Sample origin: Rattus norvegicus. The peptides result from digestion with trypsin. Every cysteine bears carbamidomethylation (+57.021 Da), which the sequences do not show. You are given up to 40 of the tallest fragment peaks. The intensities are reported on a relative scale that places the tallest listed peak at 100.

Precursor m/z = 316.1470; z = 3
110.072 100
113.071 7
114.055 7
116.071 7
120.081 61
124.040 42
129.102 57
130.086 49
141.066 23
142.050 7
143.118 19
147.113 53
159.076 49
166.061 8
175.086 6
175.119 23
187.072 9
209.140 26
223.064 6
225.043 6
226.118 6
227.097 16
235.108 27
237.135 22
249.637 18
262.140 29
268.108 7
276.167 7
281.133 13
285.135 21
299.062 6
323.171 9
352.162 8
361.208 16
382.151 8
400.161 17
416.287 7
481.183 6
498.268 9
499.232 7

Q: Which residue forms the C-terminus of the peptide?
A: The residue is lysine (K).

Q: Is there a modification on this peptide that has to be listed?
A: Nope.

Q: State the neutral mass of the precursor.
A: (m/z − 1.00728) × 3 = 945.419 Da.

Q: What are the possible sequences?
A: DADFHVDK, probability 99%

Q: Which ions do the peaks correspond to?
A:
ion	m/z
y1	147.113
y2	262.140
y3	361.208
y4	498.268
y4^2	249.637
y5^2	323.171
b2	187.072
y1-H2O	129.102
y1-NH3	130.086
a2	159.076
int(HV-CO)	209.140
int(HV)	237.135
int(FH)	285.135
int(HVD)	352.162
int(DFH)	400.161
int(DFHV)	499.232
Imm-H	110.072
Imm-F	120.081

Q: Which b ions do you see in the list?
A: b2.

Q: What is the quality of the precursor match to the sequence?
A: The theoretical value, m/z 316.1470, yields a relative error of 0.0 ppm.